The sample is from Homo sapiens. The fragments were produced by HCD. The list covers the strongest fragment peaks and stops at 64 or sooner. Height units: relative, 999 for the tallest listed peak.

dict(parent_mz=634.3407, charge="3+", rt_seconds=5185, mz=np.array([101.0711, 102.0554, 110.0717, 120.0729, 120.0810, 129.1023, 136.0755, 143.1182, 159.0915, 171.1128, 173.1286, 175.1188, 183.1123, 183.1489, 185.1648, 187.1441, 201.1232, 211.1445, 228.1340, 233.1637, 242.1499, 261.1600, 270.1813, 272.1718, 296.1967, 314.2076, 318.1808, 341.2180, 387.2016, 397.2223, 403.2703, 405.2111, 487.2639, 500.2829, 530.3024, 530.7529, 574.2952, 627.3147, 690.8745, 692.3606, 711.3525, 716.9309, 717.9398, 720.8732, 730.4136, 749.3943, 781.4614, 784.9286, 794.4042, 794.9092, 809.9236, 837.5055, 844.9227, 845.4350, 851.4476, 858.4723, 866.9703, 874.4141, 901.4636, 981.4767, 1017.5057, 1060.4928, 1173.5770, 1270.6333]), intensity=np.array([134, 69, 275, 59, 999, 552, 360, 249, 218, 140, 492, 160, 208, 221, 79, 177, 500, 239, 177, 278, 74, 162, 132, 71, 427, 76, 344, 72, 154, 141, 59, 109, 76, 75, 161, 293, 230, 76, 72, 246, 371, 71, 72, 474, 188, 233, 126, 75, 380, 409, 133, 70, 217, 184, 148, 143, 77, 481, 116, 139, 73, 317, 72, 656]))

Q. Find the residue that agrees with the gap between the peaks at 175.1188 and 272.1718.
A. That is a gap of 97.0530, so it matches proline (P) (residue mass 97.0528).

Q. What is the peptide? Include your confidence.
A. LSLFGIPLWYHSQSPR
Certainty: secure

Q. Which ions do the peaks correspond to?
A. imm Q at 101.0711 | imm H at 110.0717 | imm F at 120.0810 | imm Y at 136.0755 | int. GI-28 at 143.1182 | imm W at 159.0915 | int. GI at 171.1128 | a2 at 173.1286 | y1 at 175.1188 | b2-18 at 183.1123 | int. IP-28 at 183.1489 | b2 at 201.1232 | int. IP at 211.1445 | int. LF-28 at 233.1637 | int. LF at 261.1600 | y2 at 272.1718 | b3-18 at 296.1967 | b3 at 314.2076 | int. LFG at 318.1808 | int. PLW at 397.2223 | int. SLFG at 405.2111 | y4 at 487.2639 | b5-18 at 500.2829 | y8(2+) at 530.7529 | y5 at 574.2952 | y11(2+) at 692.3606 | y6 at 711.3525 | y12(2+) at 720.8732 | y13(2+) at 794.4042 | y13(2+)+i at 794.9092 | y7 at 874.4141 | y8 at 1060.4928 | y9 at 1173.5770 | y10 at 1270.6333

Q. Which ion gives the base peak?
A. The annotation at m/z 120.0810 is imm F, which stands for the immonium ion of phenylalanine.

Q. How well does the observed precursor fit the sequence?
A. Since the calculated m/z is 634.3405, the error works out to +0.4 ppm.

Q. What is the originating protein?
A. SUN domain-containing protein 2 (SUN2, Q9UH99), residues 574 to 589.